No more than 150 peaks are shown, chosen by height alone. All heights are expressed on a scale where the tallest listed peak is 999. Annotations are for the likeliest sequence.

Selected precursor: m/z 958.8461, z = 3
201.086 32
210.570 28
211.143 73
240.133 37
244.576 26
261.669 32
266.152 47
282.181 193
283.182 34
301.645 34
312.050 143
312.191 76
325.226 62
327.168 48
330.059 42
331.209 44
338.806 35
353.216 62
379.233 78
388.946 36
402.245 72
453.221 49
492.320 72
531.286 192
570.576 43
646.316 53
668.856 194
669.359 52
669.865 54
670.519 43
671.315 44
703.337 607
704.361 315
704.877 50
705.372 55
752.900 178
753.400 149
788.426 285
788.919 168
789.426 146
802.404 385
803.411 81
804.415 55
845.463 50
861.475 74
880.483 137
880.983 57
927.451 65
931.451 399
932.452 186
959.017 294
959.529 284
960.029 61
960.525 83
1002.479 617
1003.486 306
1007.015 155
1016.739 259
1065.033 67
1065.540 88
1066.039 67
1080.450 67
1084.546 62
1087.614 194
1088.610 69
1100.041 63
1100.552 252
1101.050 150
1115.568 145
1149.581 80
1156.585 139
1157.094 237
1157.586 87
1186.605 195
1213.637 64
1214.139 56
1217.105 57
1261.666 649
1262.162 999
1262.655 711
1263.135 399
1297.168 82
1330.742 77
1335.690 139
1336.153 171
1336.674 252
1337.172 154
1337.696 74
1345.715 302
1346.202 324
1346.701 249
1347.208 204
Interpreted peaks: 201.09 [internal AE], 211.14 [internal PI], 240.13 [internal APA], 266.15 [y_5²⁺], 282.18 [b_3], 283.18 [b_3 isotope], 331.21 [y_3], 353.22 [b_4], 379.23 [internal PAPI], 402.25 [y_4], 492.32 [internal PAPII], 531.29 [y_5], 646.32 [y_6], 703.34 [y_7], 802.40 [y_8], 803.41 [y_8 isotope], 804.42 [y_8 2nd isotope], 880.48 [b_17²⁺], 880.98 [b_17²⁺ isotope], 931.45 [y_9], 932.45 [y_9 isotope], 1002.48 [y_10], 1003.49 [y_10 isotope], 1007.02 [y_19²⁺], 1100.04 [y_21²⁺], 1115.57 [y_11], 1156.59 [y_22²⁺], 1157.09 [y_22²⁺ isotope], 1157.59 [y_22²⁺ 2nd isotope], 1186.61 [y_12], 1261.67 [y_24²⁺], 1262.16 [y_24²⁺ isotope], 1262.66 [y_24²⁺ 2nd isotope], 1297.17 [y_25²⁺], 1336.67 [y_26-H2O²⁺], 1337.17 [y_26-H2O²⁺ isotope], 1345.72 [y_26²⁺]
Rank 1: LAPAPIIADERLAELDALAEVGDEAGVR, 0.98
Modifications: none
Precursor mass error: +1.0 ppm
Backbone bonds with an ion: 16 of 27
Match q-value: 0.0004
Protein's organism: Caulobacter vibrioides
Neutral mass: 2873.516 Da
Residues the ladder does not order: L1-A2, P5-I6, A8-D9, E10-D16, G26-R28

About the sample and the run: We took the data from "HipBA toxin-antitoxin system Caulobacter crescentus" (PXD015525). Sample species: Caulobacter vibrioides NA1000. The sample: strain: NA1000; material: cells; genotype: wild type; time: exponential phase; medium: PYE; extract: SCX fraction, IMAC phosphopeptide enrichment. The proteins were cleaved with trypsin. Tandem mass spectra were obtained on Q Exactive by means of HCD fragmentation.